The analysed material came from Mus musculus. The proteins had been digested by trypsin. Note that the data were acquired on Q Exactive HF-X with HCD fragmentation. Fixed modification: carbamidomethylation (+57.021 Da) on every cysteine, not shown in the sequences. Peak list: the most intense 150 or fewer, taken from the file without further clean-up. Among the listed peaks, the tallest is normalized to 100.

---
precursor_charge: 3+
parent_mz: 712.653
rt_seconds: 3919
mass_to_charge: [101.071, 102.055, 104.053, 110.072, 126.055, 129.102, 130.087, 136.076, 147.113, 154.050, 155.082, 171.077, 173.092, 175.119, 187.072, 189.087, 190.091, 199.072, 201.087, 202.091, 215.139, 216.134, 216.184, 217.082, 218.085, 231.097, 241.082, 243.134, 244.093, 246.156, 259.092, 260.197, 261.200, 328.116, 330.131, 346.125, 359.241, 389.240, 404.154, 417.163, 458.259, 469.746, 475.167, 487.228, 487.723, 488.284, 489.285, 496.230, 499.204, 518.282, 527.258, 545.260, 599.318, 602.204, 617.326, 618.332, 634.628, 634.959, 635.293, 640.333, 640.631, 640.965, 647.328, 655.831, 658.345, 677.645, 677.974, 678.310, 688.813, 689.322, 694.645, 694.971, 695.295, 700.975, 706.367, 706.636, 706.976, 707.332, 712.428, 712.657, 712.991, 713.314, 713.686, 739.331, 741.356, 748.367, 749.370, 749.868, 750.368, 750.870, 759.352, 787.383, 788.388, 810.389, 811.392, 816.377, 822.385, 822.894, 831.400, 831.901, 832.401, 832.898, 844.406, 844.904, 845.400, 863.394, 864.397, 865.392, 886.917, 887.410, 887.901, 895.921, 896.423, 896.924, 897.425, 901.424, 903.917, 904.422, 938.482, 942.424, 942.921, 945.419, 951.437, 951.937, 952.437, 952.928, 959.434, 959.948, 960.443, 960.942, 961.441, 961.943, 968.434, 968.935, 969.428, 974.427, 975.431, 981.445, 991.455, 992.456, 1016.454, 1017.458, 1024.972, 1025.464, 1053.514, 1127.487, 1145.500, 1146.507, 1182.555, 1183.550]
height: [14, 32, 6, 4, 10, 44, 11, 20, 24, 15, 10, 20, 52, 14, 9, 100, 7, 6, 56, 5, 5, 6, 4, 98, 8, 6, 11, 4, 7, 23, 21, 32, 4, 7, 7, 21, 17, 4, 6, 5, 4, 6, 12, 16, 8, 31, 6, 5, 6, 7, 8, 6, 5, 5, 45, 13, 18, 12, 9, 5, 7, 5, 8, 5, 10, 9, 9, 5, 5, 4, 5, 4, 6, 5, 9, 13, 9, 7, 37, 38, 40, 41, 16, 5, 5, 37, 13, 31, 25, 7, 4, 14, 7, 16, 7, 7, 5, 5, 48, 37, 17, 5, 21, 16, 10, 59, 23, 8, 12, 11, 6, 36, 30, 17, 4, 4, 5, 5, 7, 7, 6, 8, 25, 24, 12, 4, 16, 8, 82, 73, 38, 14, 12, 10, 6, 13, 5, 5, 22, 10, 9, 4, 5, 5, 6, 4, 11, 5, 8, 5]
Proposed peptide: AEESKIEGDGEQDMEEIAR (99%)
Modified residues: none
Chemical formula: C85H138N24O38S
Calculated monoisotopic mass: 2134.9325 Da
Intensity explained: 34%
Species: Mus musculus
Precursor neutral mass: 2134.937 Da
Stretches of unproven order: A1-E2
Explained peaks: 101.07 [imm Q] | 102.06 [imm E] | 104.05 [imm M] | 173.09 [a2] | 175.12 [y1] | 201.09 [b2] | 202.09 [b2 M+1] | 246.16 [y2] | 328.12 [EES-18 internal] | 330.13 [b3] | 346.13 [EES internal] | 359.24 [y3] | 417.16 [b4] | 458.26 [ESKI internal] | 487.23 [y8-18^2+] | 488.28 [y4] | 489.29 [y4 M+1] | 496.23 [y8^2+] | 545.26 [b5] | 599.32 [y5-18] | 617.33 [y5] | 618.33 [y5 M+1] | 640.33 [b6-18] | 658.35 [b6] | 712.66 [precursor^3+] | 712.99 [precursor^3+ M+1] | 748.37 [y6] | 749.37 [y6 M+1] | 787.38 [b7] | 788.39 [b7 M+1] | 844.41 [b8] | 863.39 [y7] | 864.40 [y7 M+1] | 865.39 [y7 M+2] | 903.92 [y16^2+] | 904.42 [y16^2+ M+1] | 959.43 [b9] | 968.43 [y17^2+] | 968.94 [y17^2+ M+1] | 974.43 [y8-17] | 975.43 [y8-17 M+1] | 991.46 [y8] | 992.46 [y8 M+1] | 1016.45 [b10] | 1017.46 [b10 M+1] | 1127.49 [b11-18] | 1145.50 [b11] | 1146.51 [b11 M+1]